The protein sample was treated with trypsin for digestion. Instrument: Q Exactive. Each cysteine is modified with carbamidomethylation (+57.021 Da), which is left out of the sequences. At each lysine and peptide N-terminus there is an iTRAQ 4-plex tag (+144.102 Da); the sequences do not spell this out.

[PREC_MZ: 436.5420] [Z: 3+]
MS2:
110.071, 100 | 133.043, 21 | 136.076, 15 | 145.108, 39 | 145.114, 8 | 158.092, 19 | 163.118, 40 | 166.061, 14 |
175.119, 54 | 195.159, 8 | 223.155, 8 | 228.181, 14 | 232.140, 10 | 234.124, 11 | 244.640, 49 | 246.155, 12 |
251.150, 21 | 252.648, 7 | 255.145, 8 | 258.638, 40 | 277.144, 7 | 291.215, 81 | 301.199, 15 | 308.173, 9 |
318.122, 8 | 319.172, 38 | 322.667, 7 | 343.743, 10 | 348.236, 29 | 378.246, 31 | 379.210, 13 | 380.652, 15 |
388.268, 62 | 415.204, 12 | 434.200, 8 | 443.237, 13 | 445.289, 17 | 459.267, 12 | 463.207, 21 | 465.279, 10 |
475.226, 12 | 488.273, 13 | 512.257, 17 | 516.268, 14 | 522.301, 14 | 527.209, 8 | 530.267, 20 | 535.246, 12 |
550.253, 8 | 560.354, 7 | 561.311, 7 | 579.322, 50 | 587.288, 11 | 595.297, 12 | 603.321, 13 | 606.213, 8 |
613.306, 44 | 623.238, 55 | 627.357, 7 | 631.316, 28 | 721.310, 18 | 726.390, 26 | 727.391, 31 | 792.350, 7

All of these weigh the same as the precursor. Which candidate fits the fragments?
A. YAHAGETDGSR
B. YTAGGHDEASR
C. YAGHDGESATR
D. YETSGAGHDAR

A fits best. Per candidate, the matched b and y ions number 11 for A, 2 for B, 3 for C and 3 for D.

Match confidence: 0.99
Assignments:
- 110.071: imm H
- 136.076: imm Y
- 145.108: intact tag
- 158.092: y1-NH3+
- 175.119: y1+
- 258.638: b3++
- 308.173: b1+
- 319.172: y3+
- 322.667: b5++
- 379.210: b2+
- 434.200: y4+
- 488.273: a3+
- 516.268: b3+
- 535.246: y5+
- 721.310: y7+
- 792.350: y8+